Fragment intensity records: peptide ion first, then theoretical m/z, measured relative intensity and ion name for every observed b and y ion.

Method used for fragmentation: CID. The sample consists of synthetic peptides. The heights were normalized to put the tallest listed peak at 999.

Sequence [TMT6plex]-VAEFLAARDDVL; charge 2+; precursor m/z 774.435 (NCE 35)
329.239 60 = b1, 400.276 40 = b2, 529.318 110 = b3, 544.327 80 = b8(2+), 601.840 160 = b9(2+), 610.320 10 = y11(2+), 617.325 30 = y5, 659.354 999 = b10(2+)
676.387 80 = b4, 688.362 30 = y6, 708.888 190 = b11(2+), 759.400 40 = y7, 789.471 80 = b5, 860.508 90 = b6, 872.484 40 = y8, 931.545 40 = b7
1019.552 90 = y9, 1148.595 40 = y10, 1219.632 110 = y11

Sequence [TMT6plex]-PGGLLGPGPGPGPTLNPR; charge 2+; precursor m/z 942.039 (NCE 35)
272.172 30 = y2, 327.223 10 = b1, 384.244 100 = b2, 386.215 40 = y3, 441.266 300 = b3, 499.299 40 = y4, 554.350 639 = b4, 580.315 50 = y12(2+)
600.346 10 = y5, 608.825 20 = y13(2+), 667.434 669 = b5, 697.399 110 = y6, 721.909 20 = y15(2+), 724.456 629 = b6, 750.420 10 = y16(2+), 754.421 60 = y7
778.931 20 = y17(2+), 821.508 50 = b7, 851.473 230 = y8, 878.530 460 = b8, 908.495 80 = y9, 1005.548 340 = y10, 1032.604 230 = b10, 1062.569 110 = y11
1129.657 10 = b11, 1159.622 809 = y12, 1186.678 110 = b12, 1216.643 999 = y13, 1329.727 390 = y14, 1384.779 30 = b14, 1442.811 70 = y15, 1497.863 60 = b15
1499.833 50 = y16, 1556.854 80 = y17, 1611.906 140 = b16, 1708.958 30 = b17

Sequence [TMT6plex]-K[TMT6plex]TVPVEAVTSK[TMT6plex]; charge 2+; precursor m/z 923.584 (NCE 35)
376.276 140 = y1, 432.255 30 = y6(2+), 463.308 220 = y2, 564.355 340 = y3, 587.428 410 = b1, 592.376 140 = b7(2+), 641.910 90 = b8(2+), 663.424 110 = y4
688.476 220 = b2, 692.434 20 = b9(2+), 734.461 370 = y5, 787.544 599 = b3, 863.504 170 = y6, 884.597 310 = b4, 983.665 90 = b5, 1059.625 999 = y8
1112.708 340 = b6, 1158.693 110 = y9, 1183.745 90 = b7, 1259.741 470 = y10, 1282.813 270 = b8, 1383.861 70 = b9, 1470.893 120 = b10

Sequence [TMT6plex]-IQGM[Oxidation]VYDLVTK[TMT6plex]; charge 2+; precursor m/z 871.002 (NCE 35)
343.254 170 = b1, 376.276 170 = y1, 471.313 170 = b2, 477.323 320 = y2, 528.334 70 = b3, 576.392 130 = y3, 675.370 70 = b4, 689.476 999 = y4
774.438 100 = b5, 804.503 180 = y5, 937.501 80 = b6, 967.566 260 = y6, 1052.528 539 = b7, 1066.635 130 = y7, 1165.612 110 = b8, 1213.670 30 = y8
1264.681 170 = b9, 1270.691 100 = y9, 1365.729 50 = b10, 1398.750 130 = y10

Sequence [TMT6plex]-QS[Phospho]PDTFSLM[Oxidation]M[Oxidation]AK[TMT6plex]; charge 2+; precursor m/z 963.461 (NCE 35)
358.229 95 = b1, 376.276 333 = y1, 447.313 71 = y2, 471.254 24 = y6(2+), 525.227 274 = b2, 594.348 59 = y3, 595.312 24 = y8(2+), 652.825 24 = y9(2+)
701.351 12 = y10(2+), 737.307 500 = b4, 741.384 131 = y4, 784.851 24 = y11(2+), 838.355 48 = b5, 854.468 119 = y5, 941.500 274 = y6, 985.423 48 = b6
1088.568 107 = y7, 1185.539 24 = b8, 1189.616 476 = y8, 1332.574 48 = b9, 1401.696 999 = y10, 1550.647 131 = b11, 1568.694 24 = y11

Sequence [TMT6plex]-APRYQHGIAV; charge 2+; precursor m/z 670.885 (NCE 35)
301.207 90 = b1, 398.260 20 = b2, 423.245 20 = b5(2+), 491.775 150 = b6(2+), 496.288 60 = y5, 520.285 559 = b7(2+), 554.361 140 = b3, 576.827 999 = b8(2+)
612.346 899 = b9(2+), 624.346 30 = y6, 717.424 20 = b4, 787.410 20 = y7, 845.483 60 = b5, 943.511 10 = y8, 982.542 40 = b6, 1039.563 20 = b7
1040.564 230 = y9

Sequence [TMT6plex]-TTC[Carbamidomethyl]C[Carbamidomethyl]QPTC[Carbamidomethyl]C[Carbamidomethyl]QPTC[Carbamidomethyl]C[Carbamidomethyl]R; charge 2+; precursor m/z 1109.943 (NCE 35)
331.218 30 = b1, 335.150 20 = y2, 432.266 40 = b2, 495.180 40 = y3, 592.296 60 = b3, 596.228 20 = y4, 693.281 370 = y5, 752.327 140 = b4
821.339 80 = y6, 880.385 589 = b5, 944.838 10 = y14(2+), 977.438 20 = b6, 981.370 140 = y7, 1078.486 180 = b7, 1141.401 150 = y8, 1238.516 90 = b8
1242.448 60 = y9, 1339.501 999 = y10, 1398.547 100 = b9, 1467.560 100 = y11, 1526.606 410 = b10, 1627.590 120 = y12, 1724.706 40 = b12, 1787.621 120 = y13
1884.737 20 = b13, 1888.669 150 = y14

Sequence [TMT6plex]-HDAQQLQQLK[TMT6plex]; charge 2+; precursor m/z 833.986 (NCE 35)
367.229 216 = b1, 376.276 567 = y1, 405.209 27 = b5(2+), 461.751 13 = b6(2+), 482.256 999 = b2, 489.360 324 = y2, 525.780 40 = b7(2+), 553.293 216 = b3
557.843 27 = y7(2+), 589.809 54 = b8(2+), 617.418 405 = y3, 646.351 13 = b9(2+), 650.875 27 = y9(2+), 681.352 270 = b4, 745.477 770 = y4, 809.410 446 = b5
858.561 297 = y5, 922.494 324 = b6, 986.620 203 = y6, 1050.553 338 = b7, 1114.678 189 = y7, 1178.612 351 = b8, 1185.715 918 = y8, 1291.696 432 = b9
1300.742 540 = y9

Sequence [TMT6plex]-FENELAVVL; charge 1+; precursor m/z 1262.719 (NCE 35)
506.281 30 = b2, 620.324 30 = b3, 749.367 160 = b4, 862.451 230 = b5, 933.488 549 = b6, 1032.556 999 = b7, 1131.625 879 = b8

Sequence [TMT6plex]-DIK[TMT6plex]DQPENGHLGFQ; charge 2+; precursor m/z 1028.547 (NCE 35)
345.197 50 = b1, 458.281 10 = b2, 464.250 20 = y4, 601.309 50 = y5, 642.864 30 = b7(2+), 658.331 30 = y6, 699.885 30 = b8(2+), 728.396 100 = b9(2+)
772.374 60 = y7, 796.925 619 = b10(2+), 799.910 10 = y12(2+), 815.539 70 = b3, 853.467 290 = b11(2+), 856.452 80 = y13(2+), 881.978 390 = b12(2+), 901.416 20 = y8
930.566 999 = b4, 955.512 330 = b13(2+), 998.469 230 = y9, 1058.625 260 = b5, 1126.528 60 = y10, 1155.677 10 = b6, 1241.555 30 = y11, 1284.720 110 = b7
1398.763 80 = b8, 1455.784 60 = b9, 1592.843 30 = b10, 1598.812 10 = y12, 1711.896 40 = y13